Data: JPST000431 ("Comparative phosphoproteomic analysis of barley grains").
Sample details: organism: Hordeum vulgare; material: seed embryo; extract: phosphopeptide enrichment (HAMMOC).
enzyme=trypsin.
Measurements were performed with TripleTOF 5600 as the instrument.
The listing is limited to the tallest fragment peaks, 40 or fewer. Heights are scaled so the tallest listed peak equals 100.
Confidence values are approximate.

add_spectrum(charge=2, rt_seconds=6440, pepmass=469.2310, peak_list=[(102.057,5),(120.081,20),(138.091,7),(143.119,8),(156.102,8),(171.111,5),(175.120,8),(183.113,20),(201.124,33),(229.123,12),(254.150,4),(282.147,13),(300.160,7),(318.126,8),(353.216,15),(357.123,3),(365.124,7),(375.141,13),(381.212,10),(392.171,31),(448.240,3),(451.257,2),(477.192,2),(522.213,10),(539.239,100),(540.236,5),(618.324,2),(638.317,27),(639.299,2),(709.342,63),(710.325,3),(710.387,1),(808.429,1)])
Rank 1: EVAVFGC(cam)R (secure, 99%)
PTMs: carbamidomethylation on C7
Calculated mass: 936.4487 Da
Precursor error: -1.4 ppm
Matched intensity: 79%
Backbone bonds with an ion: 6 of 7
Order not fixed by the main ion series: G6-C7
Identified fragments: 539.239: y4; 709.342: y6; 201.124: a2; 392.171: y3; 638.317: y5; 120.081: imm. F; 375.141: y3-NH3; 282.147: b3-H2O; 229.123: b2; 522.213: y4-NH3; 381.212: b4-H2O; 175.120: y1; 318.126: y2-NH3; 300.160: b3; 102.057: a1; 808.429: y7